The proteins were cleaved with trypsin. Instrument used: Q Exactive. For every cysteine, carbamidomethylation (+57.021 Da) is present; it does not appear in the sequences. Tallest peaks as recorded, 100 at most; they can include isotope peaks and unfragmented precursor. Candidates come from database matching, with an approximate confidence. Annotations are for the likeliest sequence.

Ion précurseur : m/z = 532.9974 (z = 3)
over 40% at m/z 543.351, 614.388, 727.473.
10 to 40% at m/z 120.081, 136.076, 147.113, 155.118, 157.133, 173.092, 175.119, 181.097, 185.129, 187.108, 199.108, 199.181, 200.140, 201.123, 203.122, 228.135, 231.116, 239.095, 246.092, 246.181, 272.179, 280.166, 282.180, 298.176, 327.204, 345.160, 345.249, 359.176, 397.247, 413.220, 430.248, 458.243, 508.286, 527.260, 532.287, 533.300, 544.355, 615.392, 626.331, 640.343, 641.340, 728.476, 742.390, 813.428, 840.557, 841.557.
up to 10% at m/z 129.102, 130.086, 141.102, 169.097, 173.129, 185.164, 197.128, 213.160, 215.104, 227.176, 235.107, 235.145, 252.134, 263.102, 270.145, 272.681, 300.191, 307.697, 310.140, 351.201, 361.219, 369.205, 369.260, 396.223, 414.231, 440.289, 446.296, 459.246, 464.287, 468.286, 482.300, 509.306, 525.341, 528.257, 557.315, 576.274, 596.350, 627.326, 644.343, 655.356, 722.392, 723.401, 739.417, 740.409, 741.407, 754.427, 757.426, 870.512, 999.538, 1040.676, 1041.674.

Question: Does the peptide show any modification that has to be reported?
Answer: None.

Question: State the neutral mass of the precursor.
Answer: With 1.00728 as the proton mass, (m/z − 1.00728) × 3 = 1595.970 Da.

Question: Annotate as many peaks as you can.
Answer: 129.102 (y1-H2O), 130.086 (y1-NH3), 141.102 (internal AP-CO), 147.113 (y1), 157.133 (internal IA-CO), 169.097 (internal AP), 173.129 (y3++), 181.097 (internal PT-H2O), 185.129 (internal IA), 185.164 (internal LV-CO), 187.108 (internal VS), 199.108 (internal PT), 199.181 (internal LL-CO), 200.140 (internal NL-CO), 201.123 (internal SL), 203.122 (a2), 213.160 (internal LV), 227.176 (internal LL), 228.135 (internal NL), 231.116 (b2), 246.092 (internal MN), 246.181 (y2), 252.134 (internal APT-H2O), 270.145 (internal APT), 272.179 (y5++), 272.681 (y5++ M+1), 280.166 (internal PTV-H2O), 282.180 (internal IAP), 298.176 (internal PTV), 300.191 (internal LVS), 307.697 (y6++), 327.204 (internal NLV), 345.160 (b3), 345.249 (y3), 359.176 (internal MNL), 397.247 (internal PTVV), 430.248 (a4), 446.296 (y4), 458.243 (b4), 459.246 (b4 M+1), 525.341 (y5-H2O), 543.351 (y5), 544.355 (y5 M+1), 557.315 (b5), 614.388 (y6), 615.392 (y6 M+1), 626.331 (b6-H2O), 644.343 (b6), 727.473 (y7), 728.476 (y7 M+1), 739.417 (b7-H2O), 740.409 (b7-NH3), 741.407 (b7-NH3 M+1), 757.426 (b7), 840.557 (y8), 841.557 (y8 M+1), 870.512 (b8), 1040.676 (y10), 1041.674 (y10 M+1)

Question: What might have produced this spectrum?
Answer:
  VMNLVSLLIAPTVVK 99%

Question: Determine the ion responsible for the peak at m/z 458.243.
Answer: The ion observed at m/z 458.243 is b4. It represents the first 4 residues (VMNL), charge 1+.

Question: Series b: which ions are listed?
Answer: b2, b3, b4, b5, b6, b7 and b8.